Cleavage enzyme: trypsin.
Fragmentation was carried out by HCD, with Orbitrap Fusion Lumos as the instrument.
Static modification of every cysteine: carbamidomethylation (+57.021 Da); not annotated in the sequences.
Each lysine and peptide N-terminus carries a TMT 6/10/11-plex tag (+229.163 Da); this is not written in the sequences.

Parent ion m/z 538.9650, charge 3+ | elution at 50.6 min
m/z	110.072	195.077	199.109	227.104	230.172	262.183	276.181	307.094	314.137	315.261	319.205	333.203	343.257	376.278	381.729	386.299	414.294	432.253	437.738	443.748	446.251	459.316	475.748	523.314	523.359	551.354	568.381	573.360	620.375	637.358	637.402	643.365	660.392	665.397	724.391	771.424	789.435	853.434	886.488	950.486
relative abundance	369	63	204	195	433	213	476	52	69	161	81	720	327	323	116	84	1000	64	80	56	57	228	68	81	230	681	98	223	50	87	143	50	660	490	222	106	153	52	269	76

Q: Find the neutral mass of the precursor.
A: First m/z − 1.00728, then × 3: 1613.873 Da.

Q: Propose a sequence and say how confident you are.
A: IAHNPESNM[+15.9949]K
Assignment confidence: 0.99

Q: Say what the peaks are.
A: y1 376.28; y2 523.31; y3 637.36; y4 724.39; y5 853.43; y6 950.49; y6^2+ 475.75; b1 343.26; b2 414.29; b3 551.35; b3^2+ 276.18; b4 665.40; b4^2+ 333.20; b5^2+ 381.73; b6^2+ 446.25; y2-CH4SO 459.32; y3-CH4SO 573.36; y4-CH4SO 660.39; y5-CH4SO 789.44; y6-CH4SO 886.49; y6-CH4SO^2+ 443.75; b6-NH3^2+ 437.74; a1 315.26; a2 386.30; a3 523.36; a4 637.40; PE-CO internal 199.11; PE internal 227.10; PES internal 314.14; imm. H 110.07; intact tag 230.17

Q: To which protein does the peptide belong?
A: 5-methylthioadenosine/S-adenosylhomocysteine deaminase (mtaD, B8FRL9), residues 268 to 277.

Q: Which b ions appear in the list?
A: b1, b2, b3, b4, b5 and b6.

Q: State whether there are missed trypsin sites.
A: No, none.